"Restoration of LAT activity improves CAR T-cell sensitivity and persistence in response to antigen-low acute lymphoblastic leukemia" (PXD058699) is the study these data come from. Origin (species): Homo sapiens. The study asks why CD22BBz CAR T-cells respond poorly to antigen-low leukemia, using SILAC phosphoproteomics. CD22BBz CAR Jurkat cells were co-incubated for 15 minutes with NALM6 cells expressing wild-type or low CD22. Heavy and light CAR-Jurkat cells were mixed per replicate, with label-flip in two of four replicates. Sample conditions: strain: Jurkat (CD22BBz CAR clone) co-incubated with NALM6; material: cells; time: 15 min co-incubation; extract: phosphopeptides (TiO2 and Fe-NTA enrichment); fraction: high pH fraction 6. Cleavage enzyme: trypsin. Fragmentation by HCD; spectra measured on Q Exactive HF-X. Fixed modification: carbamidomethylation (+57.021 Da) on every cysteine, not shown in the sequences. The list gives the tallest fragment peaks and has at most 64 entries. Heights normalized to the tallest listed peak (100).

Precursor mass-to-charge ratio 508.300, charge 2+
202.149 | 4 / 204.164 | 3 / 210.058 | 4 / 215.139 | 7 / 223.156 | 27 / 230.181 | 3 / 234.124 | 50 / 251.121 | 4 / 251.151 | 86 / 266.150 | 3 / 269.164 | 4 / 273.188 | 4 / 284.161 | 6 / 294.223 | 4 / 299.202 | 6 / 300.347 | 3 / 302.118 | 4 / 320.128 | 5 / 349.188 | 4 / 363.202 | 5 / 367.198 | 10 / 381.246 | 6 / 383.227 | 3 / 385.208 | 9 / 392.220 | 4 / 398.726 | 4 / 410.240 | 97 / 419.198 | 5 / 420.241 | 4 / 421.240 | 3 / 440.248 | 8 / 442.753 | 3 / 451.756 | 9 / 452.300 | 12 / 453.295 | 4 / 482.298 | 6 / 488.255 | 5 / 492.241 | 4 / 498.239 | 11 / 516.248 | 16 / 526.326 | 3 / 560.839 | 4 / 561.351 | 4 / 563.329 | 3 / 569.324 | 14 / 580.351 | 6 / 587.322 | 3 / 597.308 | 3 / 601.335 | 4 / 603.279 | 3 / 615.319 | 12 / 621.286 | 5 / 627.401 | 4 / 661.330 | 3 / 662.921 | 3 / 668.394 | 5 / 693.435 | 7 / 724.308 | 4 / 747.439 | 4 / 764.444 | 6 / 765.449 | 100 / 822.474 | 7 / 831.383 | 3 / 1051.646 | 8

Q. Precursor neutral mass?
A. The m/z less the proton mass (1.00728), all multiplied by 2, is 1014.585 Da.

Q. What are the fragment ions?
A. 381.246 = y_3 | 482.298 = y_4 | 569.324 = y_5 | 668.394 = y_6 | 765.449 = y_7 | 383.227 = y_7++ | 451.756 = y_8++ | 251.151 = b_2 | 747.439 = y_7-H2O | 442.753 = y_8-H2O++ | 223.156 = a_2 | 266.150 = int(PVS-H2O) | 284.161 = int(PVS) | 302.118 = int(STM-H2O) | 320.128 = int(STM) | 385.208 = int(PVST) | 419.198 = int(VSTM) | 516.248 = int(PVSTM) | 615.319 = int(PVSTMV)

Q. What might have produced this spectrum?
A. IHPVSTMVK[Label:2H(4)] [99%]